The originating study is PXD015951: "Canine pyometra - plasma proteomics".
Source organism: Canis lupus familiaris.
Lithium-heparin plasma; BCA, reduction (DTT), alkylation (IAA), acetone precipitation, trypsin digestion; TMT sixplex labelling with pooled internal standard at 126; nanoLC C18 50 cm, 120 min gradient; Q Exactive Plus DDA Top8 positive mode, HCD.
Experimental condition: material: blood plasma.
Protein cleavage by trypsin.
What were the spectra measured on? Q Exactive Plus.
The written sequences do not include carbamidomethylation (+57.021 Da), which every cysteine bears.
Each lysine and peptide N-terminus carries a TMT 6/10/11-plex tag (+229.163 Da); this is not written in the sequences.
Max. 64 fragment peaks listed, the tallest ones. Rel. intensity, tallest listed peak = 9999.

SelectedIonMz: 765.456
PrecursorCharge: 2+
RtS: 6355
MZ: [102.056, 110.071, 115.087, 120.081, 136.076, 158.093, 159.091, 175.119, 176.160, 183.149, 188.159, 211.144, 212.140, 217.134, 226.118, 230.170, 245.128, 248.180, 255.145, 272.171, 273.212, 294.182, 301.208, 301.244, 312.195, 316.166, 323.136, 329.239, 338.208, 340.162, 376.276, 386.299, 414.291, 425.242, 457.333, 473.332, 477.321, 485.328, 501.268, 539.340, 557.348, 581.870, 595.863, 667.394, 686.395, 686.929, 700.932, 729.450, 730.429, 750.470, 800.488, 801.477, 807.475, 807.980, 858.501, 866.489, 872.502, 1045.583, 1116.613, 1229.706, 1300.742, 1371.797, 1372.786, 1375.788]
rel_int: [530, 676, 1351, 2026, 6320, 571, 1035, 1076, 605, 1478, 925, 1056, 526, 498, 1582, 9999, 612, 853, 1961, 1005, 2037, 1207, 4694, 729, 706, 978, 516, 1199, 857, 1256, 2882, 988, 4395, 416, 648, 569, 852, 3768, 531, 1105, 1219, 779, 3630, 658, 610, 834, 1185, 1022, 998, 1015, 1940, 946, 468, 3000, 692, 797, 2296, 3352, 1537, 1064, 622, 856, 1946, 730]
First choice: ALAPFAPITFPR
Match probability: 0.99
Calculated mass: 1528.8969 Da | Share of listed intensity explained: 45% | Bond coverage: 7 of 11 | Species: Canis lupus
Assignments: {"175.119": "y1 +R", "272.171": "y2 +P", "730.429": "y6", "1045.583": "y9 +PFA", "1116.613": "y10 +A", "1229.706": "y11 +L", "301.208": "b1 +A", "414.291": "b2 +L", "485.328": "b3 +A", "729.450": "b5 +PF", "800.488": "b6 +A", "158.093": "y1-NH3", "255.145": "y2-NH3", "273.212": "a1", "386.299": "a2", "457.333": "a3", "316.166": "APF internal", "120.081": "F immonium", "230.170": "whole tag"}